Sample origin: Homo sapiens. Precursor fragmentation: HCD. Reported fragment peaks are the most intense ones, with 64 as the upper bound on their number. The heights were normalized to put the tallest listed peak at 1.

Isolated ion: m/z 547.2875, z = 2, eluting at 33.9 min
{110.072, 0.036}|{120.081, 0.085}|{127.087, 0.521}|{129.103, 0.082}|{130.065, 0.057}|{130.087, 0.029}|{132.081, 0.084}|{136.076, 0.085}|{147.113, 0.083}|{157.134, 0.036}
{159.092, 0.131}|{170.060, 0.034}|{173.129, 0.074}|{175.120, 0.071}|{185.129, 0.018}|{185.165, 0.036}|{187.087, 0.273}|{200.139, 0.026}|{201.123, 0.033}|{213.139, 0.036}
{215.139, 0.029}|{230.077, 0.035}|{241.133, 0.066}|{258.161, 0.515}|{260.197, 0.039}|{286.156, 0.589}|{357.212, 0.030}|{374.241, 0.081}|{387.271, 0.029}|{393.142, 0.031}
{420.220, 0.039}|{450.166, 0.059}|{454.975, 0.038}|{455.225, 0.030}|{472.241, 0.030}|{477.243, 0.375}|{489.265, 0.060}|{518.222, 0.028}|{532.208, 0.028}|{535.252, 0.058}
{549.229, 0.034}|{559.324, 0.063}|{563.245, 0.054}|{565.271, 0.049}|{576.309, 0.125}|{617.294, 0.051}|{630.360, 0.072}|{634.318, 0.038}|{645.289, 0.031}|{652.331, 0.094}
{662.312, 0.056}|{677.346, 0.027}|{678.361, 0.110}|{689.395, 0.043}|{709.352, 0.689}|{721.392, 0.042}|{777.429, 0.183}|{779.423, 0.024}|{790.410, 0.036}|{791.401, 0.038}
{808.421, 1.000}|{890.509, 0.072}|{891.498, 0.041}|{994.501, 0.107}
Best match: VWVGYDNIK
Match confidence: secure
Other contenders: none
PTMs: none
Chemical formula: C52H76N12O14
Calculated mass: 1092.5604 Da
Cleavages seen: 8 of 8
Protein match: Acidic mammalian chitinase (CHIA, Q9BZP6)
Protein positions: 332-340
Species: Homo sapiens
Neutral mass: 1092.560 Da
Peak identities: 147.113 y1, 260.197 y2, 374.241 y3, 489.265 y4, 652.331 y5, 709.352 y6, 808.421 y7, 994.501 y8, 286.156 b2, 129.103 y1-H2O, 130.087 y1-NH3, 357.212 y3-NH3, 472.241 y4-NH3, 634.318 y5-H2O, 790.410 y7-H2O, 791.401 y7-NH3, 258.161 a2, 230.077 int. DN, 393.142 int. YDN, 450.166 int. GYDN, 136.076 Y immonium, 159.092 W immonium